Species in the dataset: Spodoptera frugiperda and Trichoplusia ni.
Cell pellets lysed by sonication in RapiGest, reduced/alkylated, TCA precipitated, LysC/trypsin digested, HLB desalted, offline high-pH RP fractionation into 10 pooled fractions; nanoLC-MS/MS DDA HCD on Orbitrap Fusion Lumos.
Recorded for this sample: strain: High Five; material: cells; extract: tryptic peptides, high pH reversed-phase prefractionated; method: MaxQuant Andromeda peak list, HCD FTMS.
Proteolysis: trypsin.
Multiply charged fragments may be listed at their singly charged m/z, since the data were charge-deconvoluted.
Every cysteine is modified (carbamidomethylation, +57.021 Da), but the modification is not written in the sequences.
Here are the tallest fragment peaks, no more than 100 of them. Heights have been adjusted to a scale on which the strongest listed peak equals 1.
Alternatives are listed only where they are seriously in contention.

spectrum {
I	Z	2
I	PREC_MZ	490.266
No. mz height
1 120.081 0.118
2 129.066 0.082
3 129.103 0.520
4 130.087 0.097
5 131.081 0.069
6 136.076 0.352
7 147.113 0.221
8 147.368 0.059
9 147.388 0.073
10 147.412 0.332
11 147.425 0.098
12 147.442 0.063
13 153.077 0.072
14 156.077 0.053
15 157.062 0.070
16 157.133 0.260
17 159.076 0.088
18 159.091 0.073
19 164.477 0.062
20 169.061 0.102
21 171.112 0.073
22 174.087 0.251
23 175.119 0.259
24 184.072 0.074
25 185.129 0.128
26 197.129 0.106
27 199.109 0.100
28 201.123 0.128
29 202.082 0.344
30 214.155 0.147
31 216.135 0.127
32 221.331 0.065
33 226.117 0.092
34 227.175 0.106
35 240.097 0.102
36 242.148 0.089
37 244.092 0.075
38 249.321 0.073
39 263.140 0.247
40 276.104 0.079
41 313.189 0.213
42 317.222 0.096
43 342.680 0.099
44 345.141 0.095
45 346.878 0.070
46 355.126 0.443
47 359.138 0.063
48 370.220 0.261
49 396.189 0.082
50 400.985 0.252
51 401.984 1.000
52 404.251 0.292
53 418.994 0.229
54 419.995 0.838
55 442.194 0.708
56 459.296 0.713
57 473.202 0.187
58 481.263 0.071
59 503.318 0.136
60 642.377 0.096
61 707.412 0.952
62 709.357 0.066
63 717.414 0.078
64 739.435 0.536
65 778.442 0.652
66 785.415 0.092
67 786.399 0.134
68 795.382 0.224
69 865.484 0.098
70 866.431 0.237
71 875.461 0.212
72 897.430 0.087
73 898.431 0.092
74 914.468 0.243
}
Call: NSAGFVSGLK, confident, 99%
Modifications: none
Calculated mass: 978.5134 Da
Share of listed intensity explained: 26%
Precursor neutral mass: 978.517 Da
Order taken from the database: G4-F5, G8-L9
Identified fragments: [(147.113, "y1"), (317.222, "y3"), (404.251, "y4"), (503.318, "y5"), (707.412, "y7"), (778.442, "y8"), (865.484, "y9"), (202.082, "b2"), (129.103, "y1-H2O"), (130.087, "y1-NH3"), (184.072, "b2-H2O"), (174.087, "a2"), (481.263, "precursor-H2O 2+"), (120.081, "immonium F")]